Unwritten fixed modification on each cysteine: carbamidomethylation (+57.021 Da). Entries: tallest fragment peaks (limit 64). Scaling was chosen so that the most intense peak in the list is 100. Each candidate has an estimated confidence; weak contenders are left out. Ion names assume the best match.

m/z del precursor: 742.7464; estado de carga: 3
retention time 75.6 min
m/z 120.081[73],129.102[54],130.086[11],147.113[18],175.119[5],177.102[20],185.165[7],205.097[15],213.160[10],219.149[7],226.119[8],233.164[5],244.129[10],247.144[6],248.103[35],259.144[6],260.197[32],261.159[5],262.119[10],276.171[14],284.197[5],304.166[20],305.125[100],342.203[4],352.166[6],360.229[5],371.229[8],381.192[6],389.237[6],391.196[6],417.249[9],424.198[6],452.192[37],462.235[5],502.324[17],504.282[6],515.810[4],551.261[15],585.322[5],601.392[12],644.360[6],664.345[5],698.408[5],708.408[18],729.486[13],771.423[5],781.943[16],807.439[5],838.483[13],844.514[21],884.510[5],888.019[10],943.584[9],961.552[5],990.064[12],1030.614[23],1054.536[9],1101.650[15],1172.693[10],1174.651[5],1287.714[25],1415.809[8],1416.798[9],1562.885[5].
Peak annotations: 147.113 (y1); 260.197 (y2); 389.237 (y3); 502.324 (y4); 601.392 (y5); 729.486 (y6); 844.514 (y7); 943.584 (y8); 1030.614 (y9); 515.810 (y9++); 1101.650 (y10); 1172.693 (y11); 1287.714 (y12); 644.360 (y12++); 1415.809 (y13); 708.408 (y13++); 1562.885 (y14); 781.943 (y14++); 838.483 (y15++); 888.019 (y16++); 961.552 (y17++); 990.064 (y18++); 248.103 (b2); 305.125 (b3); 452.192 (b4); 551.261 (b5); 664.345 (b6); 1054.536 (b9); 129.102 (y1-H2O); 130.086 (y1-NH3); 371.229 (y3-H2O); 424.198 (a4); 177.102 (int. FG-CO); 185.165 (int. VL-CO); 205.097 (int. FG); 213.160 (int. VL); 219.149 (int. FV-CO); 233.164 (int. LF-CO); 244.129 (int. KD); 247.144 (int. FV); 261.159 (int. LF); 276.171 (int. FK); 304.166 (int. GFV); 342.203 (int. VLE); 352.166 (int. FGF); 360.229 (int. FVL); 391.196 (int. FKD); 417.249 (int. GFVL); 462.235 (int. FKDA); 504.282 (int. LFKD); 120.081 (Imm-F)
Interpretation: [Carbamyl]-GFGFVLFKDAASVDKVLELK 0.99
Monoisotopic mass: 2225.2096 Da
Protein match: Heterogeneous nuclear ribonucleoprotein D-like (HNRNPDL, O14979)
Residues: 190-209
Taxon: Homo sapiens
Neutral mass: 2225.217 Da

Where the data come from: Material from Homo sapiens was analysed. Sample details: clinical group: histologically normal; time: fetal; material: testis; extract: basic reversed-phase peptide fractionation; method: basic reversed-phase fractionation, LTQ Orbitrap Elite; fraction: 02. Cleaved with trypsin. Fragmentation type: HCD.